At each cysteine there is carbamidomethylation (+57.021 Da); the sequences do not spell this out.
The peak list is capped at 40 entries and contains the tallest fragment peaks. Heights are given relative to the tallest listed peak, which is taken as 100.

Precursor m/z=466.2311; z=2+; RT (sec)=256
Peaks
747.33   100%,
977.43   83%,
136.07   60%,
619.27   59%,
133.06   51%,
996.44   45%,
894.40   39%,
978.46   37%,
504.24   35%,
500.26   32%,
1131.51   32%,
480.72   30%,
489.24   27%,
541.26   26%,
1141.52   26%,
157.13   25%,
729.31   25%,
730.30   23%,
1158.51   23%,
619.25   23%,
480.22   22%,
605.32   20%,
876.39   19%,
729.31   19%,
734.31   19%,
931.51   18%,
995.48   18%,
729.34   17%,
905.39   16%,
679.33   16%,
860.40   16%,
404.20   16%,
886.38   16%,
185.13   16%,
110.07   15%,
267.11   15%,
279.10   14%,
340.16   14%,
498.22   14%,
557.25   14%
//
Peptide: ALQDEAER, 0.99
Calculated mass: 930.4407 Da
Error: +7.5 ppm
Matched intensity: 28%
Cleavages seen: 5 of 7
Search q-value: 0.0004
Observed mass: 930.448 Da
Ion assignments: y4 at 504.24, y5 at 619.27, y6 at 747.33, y7 at 860.40, b2 at 185.13, b5 at 557.25, y6-H2O at 729.31, y6-NH3 at 730.30, a2 at 157.13

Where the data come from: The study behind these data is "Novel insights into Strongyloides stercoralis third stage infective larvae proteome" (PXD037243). The biological material was derived from Strongyloides stercoralis. Conditions of this sample: material: infective third-stage larvae (iL3); time: 3 days agar plate culture; extract: RapiGest SF in TEAB lysate, tryptic digest. Digestion protease: trypsin. Spectrometer: TripleTOF 5600.